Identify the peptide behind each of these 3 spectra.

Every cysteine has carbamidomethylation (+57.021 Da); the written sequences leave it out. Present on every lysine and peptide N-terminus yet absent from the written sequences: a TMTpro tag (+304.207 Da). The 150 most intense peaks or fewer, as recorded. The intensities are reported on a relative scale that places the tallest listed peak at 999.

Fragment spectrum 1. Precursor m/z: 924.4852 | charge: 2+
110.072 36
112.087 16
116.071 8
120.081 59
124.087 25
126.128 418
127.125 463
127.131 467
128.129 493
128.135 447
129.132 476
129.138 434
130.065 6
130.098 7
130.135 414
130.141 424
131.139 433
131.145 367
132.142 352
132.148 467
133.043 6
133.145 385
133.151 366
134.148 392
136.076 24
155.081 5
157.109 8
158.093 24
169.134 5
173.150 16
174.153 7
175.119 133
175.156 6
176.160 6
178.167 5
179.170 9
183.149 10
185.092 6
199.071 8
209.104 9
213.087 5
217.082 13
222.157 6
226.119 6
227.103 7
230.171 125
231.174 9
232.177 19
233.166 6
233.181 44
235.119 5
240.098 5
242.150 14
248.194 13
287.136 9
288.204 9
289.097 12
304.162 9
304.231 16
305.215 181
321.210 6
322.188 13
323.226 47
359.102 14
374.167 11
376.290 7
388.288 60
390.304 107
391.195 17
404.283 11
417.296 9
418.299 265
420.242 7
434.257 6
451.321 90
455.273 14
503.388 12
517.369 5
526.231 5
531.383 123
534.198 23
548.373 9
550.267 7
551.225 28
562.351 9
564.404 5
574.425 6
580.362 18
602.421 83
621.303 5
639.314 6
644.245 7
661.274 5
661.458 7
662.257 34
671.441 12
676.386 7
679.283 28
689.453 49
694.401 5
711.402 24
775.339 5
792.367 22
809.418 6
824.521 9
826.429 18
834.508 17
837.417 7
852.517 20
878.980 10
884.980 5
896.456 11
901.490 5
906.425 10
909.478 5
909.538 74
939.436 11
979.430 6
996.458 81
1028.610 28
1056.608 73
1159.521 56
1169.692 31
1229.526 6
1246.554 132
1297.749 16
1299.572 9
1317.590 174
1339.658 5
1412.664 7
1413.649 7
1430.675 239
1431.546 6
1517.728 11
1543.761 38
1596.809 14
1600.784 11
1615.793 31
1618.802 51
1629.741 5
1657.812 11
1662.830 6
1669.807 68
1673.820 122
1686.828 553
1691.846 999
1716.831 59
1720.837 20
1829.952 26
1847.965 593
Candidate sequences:
1) LLASYGFIQCSER [99%]
Mods: only the fixed ones
Molecular formula: C76[13C]7H131N19[15N]2O24S
Protein's organism: Python bivittatus
Residues the ladder does not order: none
Peak identities: 175.12 y1; 304.16 y2; 391.20 y3; 551.23 y4; 679.28 y5; 792.37 y6; 939.44 y7; 996.46 y8; 1159.52 y9; 1246.55 y10; 1317.59 y11; 1430.68 y12; 418.30 b1; 531.38 b2; 602.42 b3; 689.45 b4; 852.52 b5; 909.54 b6; 1056.61 b7; 1169.69 b8; 1297.75 b9; 157.11 y1-H2O; 158.09 y1-NH3; 287.14 y2-NH3; 374.17 y3-NH3; 534.20 y4-NH3; 661.27 y5-H2O; 662.26 y5-NH3; 775.34 y6-NH3; 979.43 y8-NH3; 1229.53 y10-NH3; 1299.57 y11-H2O; 1412.66 y12-H2O; 1413.65 y12-NH3; 671.44 b4-H2O; 834.51 b5-H2O; 390.30 a1; 503.39 a2; 574.43 a3; 661.46 a4; 824.52 a5; 1028.61 a7; 1847.97 precursor; 112.09 immonium R-NH3; 120.08 immonium F; 133.04 immonium C(cam); 136.08 immonium Y; 305.22 whole tag; 126.13 tag reporter; 127.13 tag reporter; 127.13 tag reporter; 128.13 tag reporter; 128.14 tag reporter; 129.13 tag reporter; 129.14 tag reporter; 130.14 tag reporter; 130.14 tag reporter; 131.14 tag reporter; 131.15 tag reporter; 132.14 tag reporter; 132.15 tag reporter; 133.15 tag reporter; 133.15 tag reporter; 134.15 tag reporter

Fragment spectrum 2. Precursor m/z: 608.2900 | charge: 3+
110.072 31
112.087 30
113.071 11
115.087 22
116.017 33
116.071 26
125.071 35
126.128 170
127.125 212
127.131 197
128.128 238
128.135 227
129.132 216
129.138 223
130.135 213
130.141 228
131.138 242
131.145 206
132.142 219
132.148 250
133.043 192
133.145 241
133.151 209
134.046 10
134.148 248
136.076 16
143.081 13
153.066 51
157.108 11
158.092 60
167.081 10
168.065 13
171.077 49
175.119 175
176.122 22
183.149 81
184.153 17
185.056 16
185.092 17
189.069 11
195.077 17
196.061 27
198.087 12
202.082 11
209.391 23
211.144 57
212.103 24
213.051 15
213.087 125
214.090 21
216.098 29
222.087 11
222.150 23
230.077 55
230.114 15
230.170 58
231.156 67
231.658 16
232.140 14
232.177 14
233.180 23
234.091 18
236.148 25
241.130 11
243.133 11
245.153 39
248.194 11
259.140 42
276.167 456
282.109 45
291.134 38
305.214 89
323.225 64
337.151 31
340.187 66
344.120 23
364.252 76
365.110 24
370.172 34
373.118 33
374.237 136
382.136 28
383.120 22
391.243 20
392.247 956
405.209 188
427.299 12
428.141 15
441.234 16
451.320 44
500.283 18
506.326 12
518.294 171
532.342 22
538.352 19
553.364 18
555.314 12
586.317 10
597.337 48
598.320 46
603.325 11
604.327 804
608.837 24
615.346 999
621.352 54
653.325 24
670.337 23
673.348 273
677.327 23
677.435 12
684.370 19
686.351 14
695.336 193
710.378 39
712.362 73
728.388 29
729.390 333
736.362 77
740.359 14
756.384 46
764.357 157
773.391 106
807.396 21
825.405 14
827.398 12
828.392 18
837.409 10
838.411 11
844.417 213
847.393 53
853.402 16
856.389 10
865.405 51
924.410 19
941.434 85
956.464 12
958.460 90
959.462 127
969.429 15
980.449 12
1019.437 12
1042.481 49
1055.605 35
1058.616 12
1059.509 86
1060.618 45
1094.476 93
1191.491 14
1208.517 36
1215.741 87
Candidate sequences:
1) SPDCTNDNPLETR [99%]
Mods: only the fixed ones
Molecular formula: C67[13C]7H120N20[15N]2O29S
Protein's organism: Python bivittatus
Residues the ladder does not order: P2-D3
Peak identities: 175.12 y1; 276.17 y2; 405.21 y3; 518.29 y4; 615.35 y5; 729.39 y6; 844.42 y7; 958.46 y8; 1059.51 y9; 392.25 b1; 604.33 b3; 764.36 b4; 865.41 b5; 1094.48 b7; 1208.52 b8; 157.11 y1-H2O; 158.09 y1-NH3; 259.14 y2-NH3; 500.28 y4-H2O; 597.34 y5-H2O; 598.32 y5-NH3; 712.36 y6-NH3; 827.40 y7-NH3; 941.43 y8-NH3; 1042.48 y9-NH3; 586.32 b3-H2O; 847.39 b5-H2O; 1191.49 b8-NH3; 364.25 a1; 736.36 a4; 837.41 a5; 183.15 int(PL-CO); 185.09 int(PD-CO); 198.09 int(TN-H2O); 202.08 int(ND-CO); 211.14 int(PL); 212.10 int(NP); 213.09 int(PD); 216.10 int(TN); 230.08 int(ND); 243.13 int(LE); 340.19 int(PLE); 344.12 int(NDN); 373.12 int(PDC); 441.23 int(PLET); 112.09 immonium R-NH3; 133.04 immonium C(cam); 305.21 whole tag; 126.13 tag reporter; 127.13 tag reporter; 127.13 tag reporter; 128.13 tag reporter; 128.14 tag reporter; 129.13 tag reporter; 129.14 tag reporter; 130.14 tag reporter; 130.14 tag reporter; 131.14 tag reporter; 131.15 tag reporter; 132.14 tag reporter; 132.15 tag reporter; 133.15 tag reporter; 133.15 tag reporter; 134.15 tag reporter; 134.05 immonium C(cam) isotope; 176.12 y1 isotope; 184.15 int(PL-CO) isotope; 214.09 int(PD) isotope

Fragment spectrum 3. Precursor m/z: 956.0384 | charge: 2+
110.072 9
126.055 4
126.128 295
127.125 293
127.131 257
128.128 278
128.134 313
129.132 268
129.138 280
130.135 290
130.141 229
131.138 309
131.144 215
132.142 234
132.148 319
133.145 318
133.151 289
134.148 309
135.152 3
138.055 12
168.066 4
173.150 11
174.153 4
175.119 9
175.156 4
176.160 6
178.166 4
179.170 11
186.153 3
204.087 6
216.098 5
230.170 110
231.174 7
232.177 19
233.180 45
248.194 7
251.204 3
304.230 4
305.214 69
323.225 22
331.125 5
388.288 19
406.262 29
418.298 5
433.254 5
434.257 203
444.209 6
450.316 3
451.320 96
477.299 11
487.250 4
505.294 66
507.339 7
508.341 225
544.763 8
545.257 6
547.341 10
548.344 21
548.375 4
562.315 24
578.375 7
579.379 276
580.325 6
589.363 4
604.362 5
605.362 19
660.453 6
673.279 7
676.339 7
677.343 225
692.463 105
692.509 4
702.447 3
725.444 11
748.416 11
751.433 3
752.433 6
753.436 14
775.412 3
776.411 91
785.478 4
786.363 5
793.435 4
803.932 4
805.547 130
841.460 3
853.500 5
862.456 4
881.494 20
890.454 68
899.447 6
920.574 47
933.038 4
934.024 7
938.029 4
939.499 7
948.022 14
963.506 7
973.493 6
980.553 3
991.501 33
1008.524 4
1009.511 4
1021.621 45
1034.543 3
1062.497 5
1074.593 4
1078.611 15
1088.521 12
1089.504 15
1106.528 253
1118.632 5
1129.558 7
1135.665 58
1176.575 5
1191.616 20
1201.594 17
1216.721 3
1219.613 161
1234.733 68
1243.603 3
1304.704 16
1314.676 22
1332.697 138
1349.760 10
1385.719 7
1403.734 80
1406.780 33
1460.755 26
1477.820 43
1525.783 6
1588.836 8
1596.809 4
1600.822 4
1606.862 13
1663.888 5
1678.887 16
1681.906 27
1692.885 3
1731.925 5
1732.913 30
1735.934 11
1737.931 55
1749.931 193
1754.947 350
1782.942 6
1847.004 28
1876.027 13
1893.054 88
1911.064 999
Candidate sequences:
1) EAGDVNTDLIAGK [99%]
Mods: only the fixed ones
Molecular formula: C70[13C]14H141N17[15N]4O28
Protein's organism: Python bivittatus
Residues the ladder does not order: none
Peak identities: 451.32 y1; 508.34 y2; 579.38 y3; 692.46 y4; 805.55 y5; 920.57 y6; 1021.62 y7; 1135.67 y8; 1234.73 y9; 1349.76 y10; 1406.78 y11; 1477.82 y12; 434.26 b1; 505.29 b2; 562.32 b3; 677.34 b4; 776.41 b5; 890.45 b6; 991.50 b7; 1106.53 b8; 1219.61 b9; 1332.70 b10; 1403.73 b11; 1460.76 b12; 1118.63 y8-NH3; 1216.72 y9-H2O; 973.49 b7-H2O; 1088.52 b8-H2O; 1089.50 b8-NH3; 1201.59 b9-H2O; 1314.68 b10-H2O; 1385.72 b11-H2O; 406.26 a1; 477.30 a2; 748.42 a5; 862.46 a6; 963.51 a7; 1191.62 a9; 1304.70 a10; 1911.06 precursor; 216.10 int(NT); 331.13 int(NTD); 444.21 int(NTDL); 305.21 whole tag; 126.13 tag reporter; 127.13 tag reporter; 127.13 tag reporter; 128.13 tag reporter; 128.13 tag reporter; 129.13 tag reporter; 129.14 tag reporter; 130.14 tag reporter; 130.14 tag reporter; 131.14 tag reporter; 131.14 tag reporter; 132.14 tag reporter; 132.15 tag reporter; 133.15 tag reporter; 133.15 tag reporter; 134.15 tag reporter; 135.15 tag reporter

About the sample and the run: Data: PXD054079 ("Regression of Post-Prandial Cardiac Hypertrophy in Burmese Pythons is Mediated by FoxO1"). The sample analysed here came from Python bivittatus. The peptides come from proteins digested with trypsin. The spectra were recorded on Q Exactive HF-X. Charge deconvolution was applied to those fragments whose charge was readable.